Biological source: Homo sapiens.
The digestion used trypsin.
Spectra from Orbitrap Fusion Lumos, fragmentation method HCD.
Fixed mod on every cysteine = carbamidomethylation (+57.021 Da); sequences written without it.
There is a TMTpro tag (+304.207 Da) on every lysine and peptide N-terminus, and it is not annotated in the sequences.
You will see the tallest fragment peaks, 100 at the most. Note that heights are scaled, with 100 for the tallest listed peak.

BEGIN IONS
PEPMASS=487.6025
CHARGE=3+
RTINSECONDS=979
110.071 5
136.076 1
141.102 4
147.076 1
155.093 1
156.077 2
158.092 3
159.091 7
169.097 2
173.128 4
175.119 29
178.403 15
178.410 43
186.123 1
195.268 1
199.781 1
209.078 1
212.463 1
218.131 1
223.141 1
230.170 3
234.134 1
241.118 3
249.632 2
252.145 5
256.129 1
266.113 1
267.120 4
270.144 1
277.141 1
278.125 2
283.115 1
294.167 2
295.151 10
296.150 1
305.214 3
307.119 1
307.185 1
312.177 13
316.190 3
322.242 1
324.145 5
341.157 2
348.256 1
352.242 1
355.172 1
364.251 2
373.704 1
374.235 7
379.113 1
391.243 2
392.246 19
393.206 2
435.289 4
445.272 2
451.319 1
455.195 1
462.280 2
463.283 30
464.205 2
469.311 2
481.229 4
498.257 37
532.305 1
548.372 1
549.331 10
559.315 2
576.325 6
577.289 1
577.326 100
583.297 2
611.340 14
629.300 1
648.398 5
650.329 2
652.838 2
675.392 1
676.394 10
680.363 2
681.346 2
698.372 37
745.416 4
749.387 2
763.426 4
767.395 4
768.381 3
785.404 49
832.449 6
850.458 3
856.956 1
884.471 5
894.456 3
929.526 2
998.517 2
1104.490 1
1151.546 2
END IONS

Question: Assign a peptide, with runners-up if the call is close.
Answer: SANVSSIWHR
How sure: high

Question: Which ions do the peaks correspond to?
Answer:
y1: 175.119
y2: 312.177
y3: 498.257
y3++: 249.632
y4: 611.340
y5: 698.372
y6: 785.404
y6++: 393.206
y7: 884.471
y8: 998.517
b1: 392.246
b2: 463.283
b3: 577.326
b4: 676.394
b5: 763.426
b6: 850.458
y1-NH3: 158.092
y2-H2O: 294.167
y2-NH3: 295.151
y3-NH3: 481.229
y3-NH3++: 241.118
y5-H2O: 680.363
y5-NH3: 681.346
y6-H2O: 767.395
y6-NH3: 768.381
b2-H2O: 445.272
b3-H2O: 559.315
b5-H2O: 745.416
b6-H2O: 832.449
a1: 364.251
a2: 435.289
a3: 549.331
a4: 648.398
int WH-CO: 296.150
int WH: 324.145
imm. H: 110.071
imm. W: 159.091
intact tag: 305.214

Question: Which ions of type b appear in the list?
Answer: b1, b2, b3, b4, b5 and b6.

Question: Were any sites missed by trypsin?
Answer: It has none.

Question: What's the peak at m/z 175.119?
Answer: Ion: y1. m/z: 175.119. Corresponds to the last residue (R), charge 1+.

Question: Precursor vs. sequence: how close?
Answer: The m/z should be 487.6025 in theory, so the error is 0.0 ppm.